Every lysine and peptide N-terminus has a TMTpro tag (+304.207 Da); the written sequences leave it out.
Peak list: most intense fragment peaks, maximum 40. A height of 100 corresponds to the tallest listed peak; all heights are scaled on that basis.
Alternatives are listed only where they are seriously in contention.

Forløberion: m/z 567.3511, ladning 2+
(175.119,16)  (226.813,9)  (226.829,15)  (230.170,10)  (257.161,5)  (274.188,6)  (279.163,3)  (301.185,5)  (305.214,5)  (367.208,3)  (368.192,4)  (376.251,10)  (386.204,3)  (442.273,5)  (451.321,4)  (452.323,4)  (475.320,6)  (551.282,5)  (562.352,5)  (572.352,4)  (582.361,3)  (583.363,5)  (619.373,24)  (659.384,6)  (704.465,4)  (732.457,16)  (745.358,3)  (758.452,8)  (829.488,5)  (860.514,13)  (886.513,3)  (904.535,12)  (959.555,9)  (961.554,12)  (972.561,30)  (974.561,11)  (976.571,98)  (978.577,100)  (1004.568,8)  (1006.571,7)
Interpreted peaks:
y1 +R	175.12
y2 +V	274.19
y5 +GLQ	572.35
y6 +S	659.38
y7 +V	758.45
b1 +A	376.25
b2 +V	475.32
b3 +S	562.35
b4 +G	619.37
b5 +L	732.46
b6 +Q	860.51
y2-NH3	257.16
a5	704.47
internal SGLQ	386.20
intact tag	305.21
Best candidate: AVSGLQVR
Probability correct: 99%
Mods: only the fixed ones
Molecular formula: C43[13C]7H89N13[15N]2O14
Intensity explained: 26%
Cleavages seen: 7 of 7
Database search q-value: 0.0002
Order not fixed by the main ion series: none

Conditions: Proteolysis was carried out with trypsin. The peptides were measured on Orbitrap Fusion Lumos.